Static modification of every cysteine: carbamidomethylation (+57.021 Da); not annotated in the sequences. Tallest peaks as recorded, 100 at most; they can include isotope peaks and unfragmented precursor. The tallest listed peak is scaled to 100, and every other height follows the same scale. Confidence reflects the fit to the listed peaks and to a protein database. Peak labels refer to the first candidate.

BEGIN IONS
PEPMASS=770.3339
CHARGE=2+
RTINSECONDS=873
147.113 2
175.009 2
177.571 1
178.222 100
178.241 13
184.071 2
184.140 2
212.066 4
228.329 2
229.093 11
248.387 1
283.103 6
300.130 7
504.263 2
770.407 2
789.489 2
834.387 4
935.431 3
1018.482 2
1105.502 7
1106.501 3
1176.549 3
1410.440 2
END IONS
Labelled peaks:
- 147.113: y1
- 212.066: b2-NH3
- 229.093: b2
- 283.103: b3-NH3
- 300.130: b3
- 504.263: y4
- 834.387: y7
- 935.431: y8
- 1105.502: y10-CH4SO
- 1106.501: y10-CH4SO isotope
Putative peptide: NNAASM[Oxidation]TSNEDLEK 90%
PTMs: oxidation on M6
Mass error: +0.9 ppm
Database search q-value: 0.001
Order taken from the database: A4-M6, S8-E10, D11-E13

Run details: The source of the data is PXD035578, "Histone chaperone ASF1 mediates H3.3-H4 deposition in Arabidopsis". The biological material was derived from Arabidopsis thaliana. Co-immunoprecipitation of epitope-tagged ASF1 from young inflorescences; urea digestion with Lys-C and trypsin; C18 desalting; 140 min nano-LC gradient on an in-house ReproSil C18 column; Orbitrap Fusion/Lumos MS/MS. Conditions of this sample: strain: Col-0; method: IP-MS, 140 min gradient, Orbitrap. Cleaved with trypsin. Fragmentation | HCD.